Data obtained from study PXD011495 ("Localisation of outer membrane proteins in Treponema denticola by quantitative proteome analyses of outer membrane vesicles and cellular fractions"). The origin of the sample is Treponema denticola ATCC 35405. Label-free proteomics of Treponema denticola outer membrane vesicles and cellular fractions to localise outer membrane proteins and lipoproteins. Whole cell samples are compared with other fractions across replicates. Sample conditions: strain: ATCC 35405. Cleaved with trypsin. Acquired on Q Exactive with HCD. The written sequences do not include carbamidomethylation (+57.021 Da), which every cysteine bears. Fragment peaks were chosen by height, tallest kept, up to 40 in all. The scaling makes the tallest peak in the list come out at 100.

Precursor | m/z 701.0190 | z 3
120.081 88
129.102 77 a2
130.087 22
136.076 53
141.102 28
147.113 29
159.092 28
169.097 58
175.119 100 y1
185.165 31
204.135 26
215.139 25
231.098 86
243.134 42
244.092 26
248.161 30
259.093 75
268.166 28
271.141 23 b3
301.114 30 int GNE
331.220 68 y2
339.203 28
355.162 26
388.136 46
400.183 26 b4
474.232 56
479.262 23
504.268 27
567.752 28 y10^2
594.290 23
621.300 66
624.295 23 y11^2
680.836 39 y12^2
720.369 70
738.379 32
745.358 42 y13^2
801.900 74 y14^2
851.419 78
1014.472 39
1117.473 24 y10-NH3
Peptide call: VGNEVIELLGAESCPSDRR
Assignment confidence: almost certain
Modifications: only the fixed ones; Molecular formula: C86H145N27O32S; Protein: TldD/PmbA family protein (TDE_2406, Q73JL2); Taxon: Treponema denticola; Residues whose order the peaks leave open: V1-N3, G10-D17